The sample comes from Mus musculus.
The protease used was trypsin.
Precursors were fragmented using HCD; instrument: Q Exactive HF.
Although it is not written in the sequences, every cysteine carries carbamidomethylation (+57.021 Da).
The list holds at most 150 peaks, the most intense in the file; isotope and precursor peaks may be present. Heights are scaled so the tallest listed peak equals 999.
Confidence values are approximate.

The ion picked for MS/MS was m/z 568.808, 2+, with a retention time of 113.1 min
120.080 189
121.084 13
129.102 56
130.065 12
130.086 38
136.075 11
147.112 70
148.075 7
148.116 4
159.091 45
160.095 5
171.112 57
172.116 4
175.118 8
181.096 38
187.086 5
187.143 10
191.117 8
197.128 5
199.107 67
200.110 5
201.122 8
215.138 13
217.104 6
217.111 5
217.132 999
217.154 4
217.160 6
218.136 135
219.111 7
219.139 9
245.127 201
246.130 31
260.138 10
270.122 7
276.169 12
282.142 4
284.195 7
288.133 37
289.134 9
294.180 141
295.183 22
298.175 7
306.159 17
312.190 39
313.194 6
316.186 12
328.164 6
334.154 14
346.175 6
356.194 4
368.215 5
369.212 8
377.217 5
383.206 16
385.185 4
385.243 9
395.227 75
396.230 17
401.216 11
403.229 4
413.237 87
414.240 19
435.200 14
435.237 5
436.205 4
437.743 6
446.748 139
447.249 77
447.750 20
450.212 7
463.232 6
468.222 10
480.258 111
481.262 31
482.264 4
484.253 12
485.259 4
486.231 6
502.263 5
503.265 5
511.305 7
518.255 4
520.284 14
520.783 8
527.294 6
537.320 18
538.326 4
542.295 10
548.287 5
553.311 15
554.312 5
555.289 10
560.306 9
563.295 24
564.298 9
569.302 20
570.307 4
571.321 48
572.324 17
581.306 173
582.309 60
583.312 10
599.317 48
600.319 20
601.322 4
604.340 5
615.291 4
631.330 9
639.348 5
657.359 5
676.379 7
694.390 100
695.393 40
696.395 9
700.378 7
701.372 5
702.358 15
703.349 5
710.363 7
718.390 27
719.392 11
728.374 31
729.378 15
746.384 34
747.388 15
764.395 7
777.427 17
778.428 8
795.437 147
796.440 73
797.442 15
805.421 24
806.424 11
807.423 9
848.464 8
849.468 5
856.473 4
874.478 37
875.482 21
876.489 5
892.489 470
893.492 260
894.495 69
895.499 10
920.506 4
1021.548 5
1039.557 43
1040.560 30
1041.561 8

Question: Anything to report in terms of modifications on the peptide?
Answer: No, none to report.

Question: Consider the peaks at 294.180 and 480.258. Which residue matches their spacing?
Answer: The spacing comes out at 186.078. That corresponds to tryptophan (W), residue mass 186.079.

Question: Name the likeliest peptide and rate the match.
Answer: PFPTLTWFK - confident, 99%

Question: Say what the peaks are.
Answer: 217.132 a2, 892.489 y7, 893.492 y7 isotope, 245.127 b2, 120.080 imm. F, 581.306 y4, 795.437 y6, 294.180 y2, 446.748 y7++, 218.136 a2 isotope, 480.258 y3, 694.390 y5, 413.237 int. PTLT, 447.249 y7++ isotope, 796.440 y6 isotope, 147.112 y1, 894.495 y7 2nd isotope, 199.107 int. PT, 582.309 y4 isotope, 171.112 int. PT-CO, 129.102 y1-H2O, 599.317 int. PTLTW, 159.091 imm. W, 1039.557 y8, 695.393 y5 isotope, 312.190 int. PTL, 181.096 int. PT-H2O, 130.086 y1-NH3, 288.133 int. TW, 874.478 y7-H2O, 746.384 int. PTLTWF, 481.262 y3 isotope, 246.130 b2 isotope, 1040.560 y8 isotope, 563.295 y4-H2O, 295.183 y2 isotope, 875.482 y7-H2O isotope, 447.750 y7++ 2nd isotope, 600.319 int. PTLTW isotope, 414.240 int. PTLT isotope, 777.427 y6-H2O, 306.159 int. WF-CO, 383.206 int. LTW-H2O, 797.442 y6 2nd isotope, 747.388 int. PTLTWF isotope, 435.200 int. TWF, 520.284 y8++, 334.154 int. WF, 121.084 imm. F isotope, 215.138 int. TL, 316.186 int. TLT, 276.169 y2-H2O, 401.216 int. LTW, 895.499 y7 3rd isotope, 260.138 int. TW-CO, 187.143 int. TL-CO, 583.312 y4 2nd isotope, 219.139 a2 2nd isotope, 564.298 y4-H2O isotope, 289.134 int. TW isotope, 696.395 y5 2nd isotope, 778.428 y6-H2O isotope, 1041.561 y8 2nd isotope, 520.783 y8++ isotope, 676.379 y5-H2O, 298.175 int. TLT-H2O, 270.122 int. TW-H2O, 346.175 int. FPT, 437.743 y7-H2O++, 463.232 y3-NH3, 328.164 int. FPT-H2O, 313.194 int. PTL isotope, 548.287 int. LTWF, 657.359 b6, 876.489 y7-H2O 2nd isotope, 200.110 int. PT isotope, 197.128 int. TL-H2O, 160.095 imm. W isotope, 1021.548 y8-H2O, 502.263 int. TLTW, 639.348 b6-H2O, 482.264 y3 2nd isotope, 172.116 int. PT-CO isotope, 148.116 y1 isotope, 601.322 int. PTLTW 2nd isotope, 436.205 int. TWF isotope

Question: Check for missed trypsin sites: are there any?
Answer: There are none.